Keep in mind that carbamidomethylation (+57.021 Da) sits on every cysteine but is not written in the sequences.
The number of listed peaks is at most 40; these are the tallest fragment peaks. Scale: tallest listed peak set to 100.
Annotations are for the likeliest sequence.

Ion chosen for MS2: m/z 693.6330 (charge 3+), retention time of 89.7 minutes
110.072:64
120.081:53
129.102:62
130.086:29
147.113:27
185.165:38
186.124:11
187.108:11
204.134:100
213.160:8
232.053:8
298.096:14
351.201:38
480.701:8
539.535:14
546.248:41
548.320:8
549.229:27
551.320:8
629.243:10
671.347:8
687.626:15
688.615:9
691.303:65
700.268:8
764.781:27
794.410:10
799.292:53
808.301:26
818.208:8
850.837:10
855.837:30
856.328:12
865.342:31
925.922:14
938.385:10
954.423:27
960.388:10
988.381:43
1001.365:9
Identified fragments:
- immonium H, 110.07
- immonium F, 120.08
- y1-H2O, 129.10
- y1-NH3, 130.09
- y1, 147.11
- y2-H2O, 186.12
- y2-NH3, 187.11
- y2, 204.13
- internal CH, 298.10
- y3, 351.20
- y9++, 546.25
- y5, 551.32
- prec-H2O+++, 687.63
- b5, 691.30
- b10++, 700.27
- b11++, 764.78
- y7, 794.41
- b12-H2O++, 799.29
- b12++, 808.30
- b13-H2O++, 855.84
- b13-NH3++, 856.33
- b14++, 938.39
- y8, 954.42
- b7, 988.38
Possible sequences: {"(+42.01)-TERFDCHHCNESLFGK": 0.99}
Modifications: acetylation on the N-terminus
Formula: C87H127N27O29S2
Mass error: +1.8 ppm
Bonds covered: 10 of 15
Organism: Homo sapiens
Precursor neutral mass: 2077.877 Da
Order not shown by the fragments: T1-D5, C6-H7

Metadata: Sample from Homo sapiens. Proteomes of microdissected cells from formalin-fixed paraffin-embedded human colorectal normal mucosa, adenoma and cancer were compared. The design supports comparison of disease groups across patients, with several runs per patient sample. The sample: material: colorectal tissue, microdissected cells (FFPE); clinical group: adenoma. Enzyme used for proteolysis: trypsin. These are HCD spectra.